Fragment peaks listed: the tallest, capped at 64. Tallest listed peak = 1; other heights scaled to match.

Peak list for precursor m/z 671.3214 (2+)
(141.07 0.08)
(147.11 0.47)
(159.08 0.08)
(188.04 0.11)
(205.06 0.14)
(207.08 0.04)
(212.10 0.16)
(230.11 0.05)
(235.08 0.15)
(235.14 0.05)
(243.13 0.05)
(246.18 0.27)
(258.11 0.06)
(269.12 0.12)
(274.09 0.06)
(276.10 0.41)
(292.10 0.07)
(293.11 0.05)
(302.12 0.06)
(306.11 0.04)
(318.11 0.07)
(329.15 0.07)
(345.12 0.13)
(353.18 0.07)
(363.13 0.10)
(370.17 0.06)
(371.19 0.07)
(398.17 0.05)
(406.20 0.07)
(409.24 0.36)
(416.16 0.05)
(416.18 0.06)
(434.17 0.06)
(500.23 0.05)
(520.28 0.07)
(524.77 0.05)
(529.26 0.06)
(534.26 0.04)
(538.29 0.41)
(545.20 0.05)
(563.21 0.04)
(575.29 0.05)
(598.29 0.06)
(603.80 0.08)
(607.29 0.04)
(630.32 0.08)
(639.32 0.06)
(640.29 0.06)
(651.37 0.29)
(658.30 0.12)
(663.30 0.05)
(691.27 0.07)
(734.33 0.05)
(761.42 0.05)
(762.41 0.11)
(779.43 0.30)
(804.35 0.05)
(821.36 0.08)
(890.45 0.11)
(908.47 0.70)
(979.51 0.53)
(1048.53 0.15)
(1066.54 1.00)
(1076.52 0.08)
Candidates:
1. AGM(ox)SAEQIEYVK | 0.99
Mods: oxidation on M3
Elemental formula: C57H92N14O21S
Theoretical neutral mass: 1340.6282 Da
Mass error: +0.0 ppm
Explained intensity: 86%
Bonds covered: 10 of 11
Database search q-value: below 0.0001
Source protein: Calponin homology domain protein, putative (EHI_199000, C4LWU6)
Protein positions: 589-600
Species: Entamoeba histolytica
Residues the ladder does not order: A1-G2
Annotation: 147.11 = y1 | 246.18 = y2 | 409.24 = y3 | 538.29 = y4 | 651.37 = y5 | 779.43 = y6 | 908.47 = y7 | 979.51 = y8 | 1066.54 = y9 | 607.29 = y10(2+) | 276.10 = b3 | 363.13 = b4 | 434.17 = b5 | 563.21 = b6 | 691.27 = b7 | 804.35 = b8 | 520.28 = y4-18 | 761.42 = y6-18 | 762.41 = y6-17 | 890.45 = y7-18 | 1048.53 = y9-18 | 524.77 = y9-18(2+) | 575.29 = y10-64(2+) | 598.29 = y10-18(2+) | 212.10 = b3-64 | 345.12 = b4-18 | 370.17 = b5-64 | 416.16 = b5-18 | 545.20 = b6-18 | 639.32 = precursor-64(2+) | 141.07 = int. SA-18 | 159.08 = int. SA | 205.06 = int. GM(ox) | 207.08 = int. M(ox)S-28 | 230.11 = int. EQ-28 | 235.08 = int. M(ox)S | 243.13 = int. IE | 258.11 = int. EQ | 274.09 = int. GM(ox)S-18 | 292.10 = int. GM(ox)S | 293.11 = int. EY | 306.11 = int. M(ox)SA | 329.15 = int. AEQ | 353.18 = int. EQI-18 | 371.19 = int. EQI | 416.18 = int. SAEQ | 500.23 = int. EQIE | 534.26 = int. QIEY

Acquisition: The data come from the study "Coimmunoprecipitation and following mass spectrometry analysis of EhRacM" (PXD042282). Derived from Entamoeba histolytica HM-1:IMSS. Sample details: strain: HM-1:IMSS; material: trophozoites; genotype: HA-EhRacM overexpression; treatment: DSP crosslinking; medium: BIS medium; extract: anti-HA co-immunoprecipitation eluate. Cleavage enzyme: trypsin. Recorded on Orbitrap Fusion Lumos.